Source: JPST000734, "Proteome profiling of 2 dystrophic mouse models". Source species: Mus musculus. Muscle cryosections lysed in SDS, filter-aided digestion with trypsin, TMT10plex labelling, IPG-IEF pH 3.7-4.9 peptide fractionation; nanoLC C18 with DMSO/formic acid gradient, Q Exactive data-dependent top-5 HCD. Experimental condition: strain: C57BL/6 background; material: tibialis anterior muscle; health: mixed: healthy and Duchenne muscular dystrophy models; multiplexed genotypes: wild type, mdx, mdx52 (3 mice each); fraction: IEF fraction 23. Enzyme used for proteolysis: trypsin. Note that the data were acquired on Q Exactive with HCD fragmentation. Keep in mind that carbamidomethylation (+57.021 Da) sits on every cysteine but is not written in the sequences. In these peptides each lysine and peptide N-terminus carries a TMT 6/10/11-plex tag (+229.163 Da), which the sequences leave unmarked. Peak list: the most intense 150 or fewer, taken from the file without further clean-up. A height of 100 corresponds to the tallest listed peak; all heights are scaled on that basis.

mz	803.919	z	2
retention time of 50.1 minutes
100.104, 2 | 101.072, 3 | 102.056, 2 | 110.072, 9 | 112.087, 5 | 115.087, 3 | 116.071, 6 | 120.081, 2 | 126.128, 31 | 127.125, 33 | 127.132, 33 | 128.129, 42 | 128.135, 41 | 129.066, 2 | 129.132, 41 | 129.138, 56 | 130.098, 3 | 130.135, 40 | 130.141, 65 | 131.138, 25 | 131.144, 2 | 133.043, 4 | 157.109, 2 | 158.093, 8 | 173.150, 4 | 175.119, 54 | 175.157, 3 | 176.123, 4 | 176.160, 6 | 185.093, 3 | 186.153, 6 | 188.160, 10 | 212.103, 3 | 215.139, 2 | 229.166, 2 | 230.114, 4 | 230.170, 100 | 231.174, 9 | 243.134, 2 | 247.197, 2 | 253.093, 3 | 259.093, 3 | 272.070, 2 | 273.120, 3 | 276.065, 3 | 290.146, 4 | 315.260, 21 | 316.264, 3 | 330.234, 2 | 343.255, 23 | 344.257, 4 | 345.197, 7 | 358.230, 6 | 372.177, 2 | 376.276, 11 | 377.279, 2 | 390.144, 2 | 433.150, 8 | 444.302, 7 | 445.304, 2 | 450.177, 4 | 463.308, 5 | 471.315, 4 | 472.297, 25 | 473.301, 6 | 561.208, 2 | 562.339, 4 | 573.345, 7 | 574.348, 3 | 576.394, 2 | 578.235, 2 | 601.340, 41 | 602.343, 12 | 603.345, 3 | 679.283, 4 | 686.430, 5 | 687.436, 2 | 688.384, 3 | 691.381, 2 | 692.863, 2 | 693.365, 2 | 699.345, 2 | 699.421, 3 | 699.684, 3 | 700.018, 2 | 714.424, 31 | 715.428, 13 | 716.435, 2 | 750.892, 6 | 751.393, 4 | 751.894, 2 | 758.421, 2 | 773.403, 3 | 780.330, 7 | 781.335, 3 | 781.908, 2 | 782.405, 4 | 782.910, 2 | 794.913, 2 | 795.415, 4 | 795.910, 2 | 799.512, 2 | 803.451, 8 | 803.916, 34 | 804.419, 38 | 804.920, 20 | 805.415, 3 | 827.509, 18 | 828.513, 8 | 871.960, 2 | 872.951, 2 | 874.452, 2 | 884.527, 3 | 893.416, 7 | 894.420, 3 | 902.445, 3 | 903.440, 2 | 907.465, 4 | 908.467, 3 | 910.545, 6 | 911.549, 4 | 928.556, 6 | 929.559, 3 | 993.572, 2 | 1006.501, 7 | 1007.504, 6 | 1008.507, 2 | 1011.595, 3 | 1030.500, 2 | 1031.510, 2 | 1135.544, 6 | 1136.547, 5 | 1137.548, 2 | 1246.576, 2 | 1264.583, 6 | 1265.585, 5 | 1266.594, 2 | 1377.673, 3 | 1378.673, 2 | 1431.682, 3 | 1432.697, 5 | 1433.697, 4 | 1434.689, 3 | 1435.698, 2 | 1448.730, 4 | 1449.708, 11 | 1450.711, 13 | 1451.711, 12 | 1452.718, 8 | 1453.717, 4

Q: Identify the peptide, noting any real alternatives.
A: LEELLTTQCDR, probability 0.99

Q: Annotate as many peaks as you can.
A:
230.170 → tag ion
130.141 → reporter
129.138 → reporter
175.119 → y_1
128.129 → reporter
128.135 → reporter
129.132 → reporter
601.340 → b_3
130.135 → reporter
804.419 → parent^2+i
803.916 → parent^2
127.125 → reporter
127.132 → reporter
126.128 → reporter
714.424 → b_4
472.297 → b_2
131.138 → reporter
343.255 → b_1
315.260 → a_1
804.920 → parent^2+2i
827.509 → b_5
715.428 → b_4+i
602.343 → b_3+i
231.174 → tag ion+i
828.513 → b_5+i
158.093 → y_1-17
433.150 → y_3-17
573.345 → a_3
444.302 → a_2
893.416 → y_7
780.330 → y_6
1006.501 → y_8
1135.544 → y_9
473.301 → b_2+i
1007.504 → y_8+i
910.545 → b_6-18
928.556 → b_6
1264.583 → y_10
686.430 → a_4
112.087 → Imm-R-17
1265.585 → y_10+i
1136.547 → y_9+i
230.114 → TQ internal
679.283 → y_5
344.257 → b_1+i
911.549 → b_6-18+i
290.146 → y_2
450.177 → y_3
133.043 → Imm-C(cam)
176.123 → y_1+i
273.120 → y_2-17
805.415 → parent^2+3i
929.559 → b_6+i
276.065 → CD internal
781.335 → y_6+i
574.348 → a_3+i
1011.595 → b_7-18
259.093 → EE internal
894.420 → y_7+i
316.264 → a_1+i
212.103 → TQ-18 internal
101.072 → Imm-Q
603.345 → b_3+2i
157.109 → y_1-18
578.235 → y_4
687.436 → a_4+i
1266.594 → y_10+2i
1008.507 → y_8+2i
390.144 → TQC internal
215.139 → LT internal
794.913 → parent-18^2
243.134 → EL internal
561.208 → y_4-17
799.512 → a_5
716.435 → b_4+2i
372.177 → EEL internal
445.304 → a_2+i
1246.576 → y_10-18
102.056 → Imm-E
1137.548 → y_9+2i
131.144 → reporter

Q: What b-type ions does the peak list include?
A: b1, b2, b3, b4, b5 and b6.